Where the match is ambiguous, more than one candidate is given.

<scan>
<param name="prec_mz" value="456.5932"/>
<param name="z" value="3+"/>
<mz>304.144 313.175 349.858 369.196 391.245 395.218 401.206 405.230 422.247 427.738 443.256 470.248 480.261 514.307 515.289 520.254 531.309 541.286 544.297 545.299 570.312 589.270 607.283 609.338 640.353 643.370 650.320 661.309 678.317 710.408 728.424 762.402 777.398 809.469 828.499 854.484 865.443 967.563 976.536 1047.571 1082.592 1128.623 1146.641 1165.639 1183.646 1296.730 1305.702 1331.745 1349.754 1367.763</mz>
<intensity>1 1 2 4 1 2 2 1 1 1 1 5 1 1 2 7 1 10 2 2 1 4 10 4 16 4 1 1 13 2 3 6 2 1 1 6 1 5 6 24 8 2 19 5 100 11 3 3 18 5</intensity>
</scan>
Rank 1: ALTDIK[+86.0368]VATGHR
Confidence in the match: 90%
Runners-up: none
Molecular formula: C59H102N18O19 | Monoisotopic mass: 1366.7569 Da | Explained intensity: 56% | Bond coverage: 9 of 11 | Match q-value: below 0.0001 | From protein: Synaptophysin-like protein 1 (Sypl1, O09117) | Position in protein: 175-186 | Taxon: Mus musculus | Precursor neutral mass: 1366.758 Da | Residues the ladder does not order: G10-R12
Fragment ions:
369.20  y3
395.22  y10+++
401.21  b4
427.74  y7++
470.25  y4
541.29  y5
544.30  TDIK[+86.0368] internal
640.35  y6
710.41  b6-H2O
728.42  b6
809.47  b7-H2O
854.48  y7
967.56  y8
1082.59  y9
1165.64  y10-H2O
1183.65  y10
1296.73  y11
1367.76  precursor

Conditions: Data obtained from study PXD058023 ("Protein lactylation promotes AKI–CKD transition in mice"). organism=Mus musculus. Experimental condition: material: kidney. Cleavage enzyme: trypsin. The mass spectrometer used for acquisition was timsTOF Pro. Processing: isotope clusters collapsed and converted to charge 1; other peaks left as measured.